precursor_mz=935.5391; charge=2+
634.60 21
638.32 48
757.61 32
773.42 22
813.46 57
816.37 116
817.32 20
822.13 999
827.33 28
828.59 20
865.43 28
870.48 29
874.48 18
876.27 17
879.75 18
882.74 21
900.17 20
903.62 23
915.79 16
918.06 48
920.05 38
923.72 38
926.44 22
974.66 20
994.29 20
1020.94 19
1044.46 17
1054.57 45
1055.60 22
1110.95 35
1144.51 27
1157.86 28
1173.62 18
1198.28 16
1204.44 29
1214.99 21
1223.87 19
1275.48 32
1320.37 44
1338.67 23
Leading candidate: VKPPKYLLDSC[Carbamidomethyl]APLLR
Chance of being right: 90%
PTMs: carbamidomethylation on C11
Precursor error: +4.8 ppm
Backbone bonds with an ion: 3 of 15
Order not shown by the fragments: V1-K2, P4-D9, S10-R16
Ions assigned: 773.42 y13 2+, 816.37 y7, 817.32 y7 iso1, 822.13 y14 2+, 926.44 parent-H2O 2+, 1054.57 b9, 1055.60 b9 iso1

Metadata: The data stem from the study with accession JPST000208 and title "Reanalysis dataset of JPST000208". Sample source (organism): Homo sapiens. The proteins had been digested by trypsin. Recorded on LTQ Orbitrap Velos. Fragment masses are of low resolution, good to about 0.5 m/z.